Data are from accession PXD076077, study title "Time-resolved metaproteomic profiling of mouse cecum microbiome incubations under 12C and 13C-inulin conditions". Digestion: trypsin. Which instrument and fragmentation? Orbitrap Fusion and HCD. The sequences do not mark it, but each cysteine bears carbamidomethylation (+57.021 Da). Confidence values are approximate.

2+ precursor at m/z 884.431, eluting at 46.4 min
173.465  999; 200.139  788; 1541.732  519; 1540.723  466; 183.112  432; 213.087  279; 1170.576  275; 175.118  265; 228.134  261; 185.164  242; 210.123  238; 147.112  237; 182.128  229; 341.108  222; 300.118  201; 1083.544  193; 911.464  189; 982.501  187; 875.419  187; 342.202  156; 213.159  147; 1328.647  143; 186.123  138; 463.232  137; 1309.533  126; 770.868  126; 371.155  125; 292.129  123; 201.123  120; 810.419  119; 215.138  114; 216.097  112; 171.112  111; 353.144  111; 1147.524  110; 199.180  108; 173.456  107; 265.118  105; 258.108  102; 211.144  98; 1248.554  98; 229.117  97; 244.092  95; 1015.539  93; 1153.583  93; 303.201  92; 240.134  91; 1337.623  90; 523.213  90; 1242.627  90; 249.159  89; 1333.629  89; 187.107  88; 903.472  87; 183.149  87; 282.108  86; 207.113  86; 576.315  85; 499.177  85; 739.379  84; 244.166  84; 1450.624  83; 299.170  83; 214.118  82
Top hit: QVPDSASTATAYLCGVK
Estimated probability: 0.99
Modifications: only the fixed ones
Molecular formula: C75H122N20O27S
Calculated monoisotopic mass: 1766.8509 Da
Bond coverage: 12 of 16
Stretches of unproven order: Q1-V2, P3-D4, S5-A6, G15-V16
What each peak is:
- a2, 200.139
- y15 iso1, 1541.732
- y15, 1540.723
- y11, 1170.576
- b2, 228.134
- b2-H2O, 210.123
- y1, 147.112
- PDS internal, 300.118
- y10, 1083.544
- y8, 911.464
- y9, 982.501
- prec-H2O^2, 875.419
- y13, 1328.647
- y4, 463.232
- y15^2, 770.868
- PDSA internal, 371.155
- y7, 810.419
- y3, 303.201
- PDS-H2O internal, 282.108
- y5, 576.315
- y6, 739.379